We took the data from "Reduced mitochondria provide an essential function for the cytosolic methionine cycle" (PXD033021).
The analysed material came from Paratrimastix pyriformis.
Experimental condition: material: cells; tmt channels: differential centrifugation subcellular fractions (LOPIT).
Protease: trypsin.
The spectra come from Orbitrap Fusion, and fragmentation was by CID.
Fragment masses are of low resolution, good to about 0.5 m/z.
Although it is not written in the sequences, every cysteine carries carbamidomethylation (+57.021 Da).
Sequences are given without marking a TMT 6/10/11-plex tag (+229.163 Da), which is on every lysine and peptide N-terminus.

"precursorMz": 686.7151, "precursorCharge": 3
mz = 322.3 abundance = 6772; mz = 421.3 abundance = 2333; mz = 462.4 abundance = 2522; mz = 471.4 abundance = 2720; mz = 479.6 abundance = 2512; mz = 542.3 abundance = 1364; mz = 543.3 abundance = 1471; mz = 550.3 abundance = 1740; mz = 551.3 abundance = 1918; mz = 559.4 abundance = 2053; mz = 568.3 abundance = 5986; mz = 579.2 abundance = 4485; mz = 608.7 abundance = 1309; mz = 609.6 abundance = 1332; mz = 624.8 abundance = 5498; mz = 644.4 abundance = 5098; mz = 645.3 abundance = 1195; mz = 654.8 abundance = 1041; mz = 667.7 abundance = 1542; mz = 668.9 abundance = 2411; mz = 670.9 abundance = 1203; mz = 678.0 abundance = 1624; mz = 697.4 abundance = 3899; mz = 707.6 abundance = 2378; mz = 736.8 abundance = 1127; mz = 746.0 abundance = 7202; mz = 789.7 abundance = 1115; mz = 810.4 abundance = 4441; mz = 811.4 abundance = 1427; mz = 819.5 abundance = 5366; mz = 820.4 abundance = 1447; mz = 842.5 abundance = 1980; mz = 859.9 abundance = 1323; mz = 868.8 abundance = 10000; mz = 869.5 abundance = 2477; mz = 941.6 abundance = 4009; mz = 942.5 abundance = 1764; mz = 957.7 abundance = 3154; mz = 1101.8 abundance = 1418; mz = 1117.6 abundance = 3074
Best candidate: ISITPTVCFIEFVFR (prob. 0.99)
Modifications: only the fixed ones
Backbone bonds with an ion: 10 of 14
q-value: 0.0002
Stretches of unproven order: I1-I3, P5-T6, F14-R15
Assignments: 322.3 = y2; 421.3 = y3; 462.4 = b7-H2O^2+; 471.4 = b7^2+; 479.6 = y7^2+; 542.3 = b8-H2O^2+; 543.3 = b3; 550.3 = y4-H2O or y8-H2O^2+; 551.3 = b8^2+ or y4-NH3; 559.4 = y8^2+; 568.3 = y4; 608.7 = y9^2+; 624.8 = b9^2+; 644.4 = b4; 645.3 = b4 iso1; 697.4 = y5; 746.0 = b11^2+; 810.4 = y6; 811.4 = y6 iso1; 819.5 = b12^2+; 842.5 = b6; 868.8 = b13^2+; 941.6 = b7; 957.7 = y7; 1101.8 = b8; 1117.6 = y8